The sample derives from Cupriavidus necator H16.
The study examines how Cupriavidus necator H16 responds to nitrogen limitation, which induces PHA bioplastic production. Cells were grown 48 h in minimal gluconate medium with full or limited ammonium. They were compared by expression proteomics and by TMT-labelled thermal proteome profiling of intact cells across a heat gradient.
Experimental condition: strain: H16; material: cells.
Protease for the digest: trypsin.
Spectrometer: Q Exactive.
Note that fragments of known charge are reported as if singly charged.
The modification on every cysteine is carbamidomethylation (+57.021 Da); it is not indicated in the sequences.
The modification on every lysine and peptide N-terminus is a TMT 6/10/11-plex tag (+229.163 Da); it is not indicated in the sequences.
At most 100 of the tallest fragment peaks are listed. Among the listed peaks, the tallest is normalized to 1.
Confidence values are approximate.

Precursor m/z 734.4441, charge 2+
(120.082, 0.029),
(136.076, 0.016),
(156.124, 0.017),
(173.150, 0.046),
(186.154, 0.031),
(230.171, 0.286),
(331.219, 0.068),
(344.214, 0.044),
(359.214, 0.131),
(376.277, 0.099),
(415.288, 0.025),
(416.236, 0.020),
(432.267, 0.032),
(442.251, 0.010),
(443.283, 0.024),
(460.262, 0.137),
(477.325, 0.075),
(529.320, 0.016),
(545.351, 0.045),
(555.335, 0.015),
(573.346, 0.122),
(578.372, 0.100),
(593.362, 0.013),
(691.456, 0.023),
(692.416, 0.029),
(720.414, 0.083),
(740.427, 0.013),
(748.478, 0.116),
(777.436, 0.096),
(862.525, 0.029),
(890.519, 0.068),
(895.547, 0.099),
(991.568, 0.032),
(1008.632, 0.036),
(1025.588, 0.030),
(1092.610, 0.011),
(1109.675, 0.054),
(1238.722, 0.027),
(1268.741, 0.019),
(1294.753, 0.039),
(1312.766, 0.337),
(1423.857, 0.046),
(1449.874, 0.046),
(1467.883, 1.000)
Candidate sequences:
- ETLFGLTTK (confidence 99%)
Mods: only the fixed ones | Formula: C62[13C]8H116N12[15N]2O19 | Mass error: -0.9 ppm | Share of listed intensity explained: 77% | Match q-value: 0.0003 | Termini: one end was not made by the enzyme
Fragment assignments: 120.082 immonium F, 230.171 whole tag, 331.219 a1, 359.214 b1, 376.277 y1, 432.267 a2, 442.251 b2-H2O, 460.262 b2, 477.325 y2, 545.351 a3, 573.346 b3, 578.372 y3, 691.456 y4, 692.416 a4, 720.414 b4, 748.478 y5, 777.436 b5, 862.525 a6, 890.519 b6, 895.547 y6, 991.568 b7, 1008.632 y7, 1092.610 b8, 1109.675 y8, 1467.883 p